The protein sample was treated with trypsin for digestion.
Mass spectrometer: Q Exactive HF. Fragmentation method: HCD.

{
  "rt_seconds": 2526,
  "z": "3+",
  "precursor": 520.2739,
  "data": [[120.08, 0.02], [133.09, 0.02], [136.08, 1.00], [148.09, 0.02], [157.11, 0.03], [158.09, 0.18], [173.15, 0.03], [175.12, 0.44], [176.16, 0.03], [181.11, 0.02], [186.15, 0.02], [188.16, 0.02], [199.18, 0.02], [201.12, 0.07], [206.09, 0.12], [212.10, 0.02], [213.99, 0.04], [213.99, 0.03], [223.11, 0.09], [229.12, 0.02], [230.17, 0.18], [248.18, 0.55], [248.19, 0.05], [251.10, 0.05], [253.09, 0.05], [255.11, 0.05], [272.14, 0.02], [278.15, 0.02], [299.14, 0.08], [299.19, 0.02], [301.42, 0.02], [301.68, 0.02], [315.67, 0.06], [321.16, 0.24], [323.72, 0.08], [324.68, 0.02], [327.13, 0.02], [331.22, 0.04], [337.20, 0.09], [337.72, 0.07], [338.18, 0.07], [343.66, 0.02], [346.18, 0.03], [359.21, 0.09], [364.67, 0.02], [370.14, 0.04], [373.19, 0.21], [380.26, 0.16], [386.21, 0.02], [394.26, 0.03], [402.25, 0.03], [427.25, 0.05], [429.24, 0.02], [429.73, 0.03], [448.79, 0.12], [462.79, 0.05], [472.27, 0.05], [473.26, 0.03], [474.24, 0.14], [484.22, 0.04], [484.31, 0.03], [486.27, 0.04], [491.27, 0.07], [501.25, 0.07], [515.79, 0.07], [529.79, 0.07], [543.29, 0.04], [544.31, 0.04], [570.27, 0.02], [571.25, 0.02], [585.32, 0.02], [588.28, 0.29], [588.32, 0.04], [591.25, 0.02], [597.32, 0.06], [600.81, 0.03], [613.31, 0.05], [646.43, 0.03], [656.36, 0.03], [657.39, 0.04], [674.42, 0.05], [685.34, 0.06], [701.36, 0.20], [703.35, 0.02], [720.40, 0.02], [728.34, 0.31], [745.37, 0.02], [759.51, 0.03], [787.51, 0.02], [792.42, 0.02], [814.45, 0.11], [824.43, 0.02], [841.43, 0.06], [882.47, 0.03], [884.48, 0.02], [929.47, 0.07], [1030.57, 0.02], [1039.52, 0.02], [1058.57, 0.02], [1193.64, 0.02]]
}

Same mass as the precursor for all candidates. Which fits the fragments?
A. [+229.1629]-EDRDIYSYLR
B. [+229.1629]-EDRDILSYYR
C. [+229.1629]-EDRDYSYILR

[+229.1629]-EDRDILSYYR, candidate B.

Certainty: high
Explained peaks: 175.12: y1 | 338.18: y2 | 501.25: y3 | 588.28: y4 | 701.36: y5 | 814.45: y6 | 929.47: y7 | 543.29: y8^2+ | 600.81: y9^2+ | 359.21: b1 | 474.24: b2 | 315.67: b3^2+ | 745.37: b4 | 373.19: b4^2+ | 429.73: b5^2+ | 486.27: b6^2+ | 1058.57: b7 | 529.79: b7^2+ | 157.11: y1-H2O | 158.09: y1-NH3 | 321.16: y2-NH3 | 484.22: y3-NH3 | 570.27: y4-H2O | 571.25: y4-NH3 | 613.31: b3-NH3 | 728.34: b4-NH3 | 364.67: b4-NH3^2+ | 841.43: b5-NH3 | 331.22: a1 | 1030.57: a7 | 201.12: int. LS | 223.11: int. SY-CO | 229.12: int. DI | 251.10: int. SY | 272.14: int. DR | 299.14: int. YY-CO | 327.13: int. YY | 429.24: int. DILS | 136.08: Y immonium | 230.17: cleaved tag